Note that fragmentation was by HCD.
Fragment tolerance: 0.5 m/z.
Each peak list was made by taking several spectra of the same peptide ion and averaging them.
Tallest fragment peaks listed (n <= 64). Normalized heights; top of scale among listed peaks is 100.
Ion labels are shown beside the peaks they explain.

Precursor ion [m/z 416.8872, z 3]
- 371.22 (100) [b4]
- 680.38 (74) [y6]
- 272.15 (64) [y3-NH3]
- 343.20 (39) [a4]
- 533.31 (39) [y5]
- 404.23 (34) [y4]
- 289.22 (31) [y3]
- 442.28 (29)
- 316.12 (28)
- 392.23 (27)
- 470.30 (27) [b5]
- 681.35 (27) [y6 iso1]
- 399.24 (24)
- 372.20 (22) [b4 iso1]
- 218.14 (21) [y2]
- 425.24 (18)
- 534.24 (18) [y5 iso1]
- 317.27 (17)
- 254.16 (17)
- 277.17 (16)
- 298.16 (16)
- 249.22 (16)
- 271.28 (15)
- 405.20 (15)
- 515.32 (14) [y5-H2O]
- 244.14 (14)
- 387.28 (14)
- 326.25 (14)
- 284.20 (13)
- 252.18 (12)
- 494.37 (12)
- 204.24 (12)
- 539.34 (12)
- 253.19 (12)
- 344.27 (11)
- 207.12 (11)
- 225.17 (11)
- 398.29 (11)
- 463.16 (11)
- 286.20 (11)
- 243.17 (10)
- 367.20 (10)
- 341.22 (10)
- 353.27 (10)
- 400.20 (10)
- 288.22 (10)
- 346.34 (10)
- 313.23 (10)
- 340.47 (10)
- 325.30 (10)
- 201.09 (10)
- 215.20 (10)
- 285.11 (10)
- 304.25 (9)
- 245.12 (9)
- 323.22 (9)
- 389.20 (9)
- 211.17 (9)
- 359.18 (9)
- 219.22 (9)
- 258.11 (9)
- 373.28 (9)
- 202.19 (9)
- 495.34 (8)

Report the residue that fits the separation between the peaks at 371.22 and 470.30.
The match is valine (V): gap 99.08, residue mass 99.07.

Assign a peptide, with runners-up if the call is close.
VVGDVVFEDAAK [0.99]

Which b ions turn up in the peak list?
b4 and b5.

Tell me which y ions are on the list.
y2, y3, y4, y5 and y6.

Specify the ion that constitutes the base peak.
The ion b4 gives the peak at m/z 371.22; it corresponds to the first 4 residues (VVGD), charge 1+.

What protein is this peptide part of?
Bifunctional protein FolD (folD, P24186), residues 240 to 251.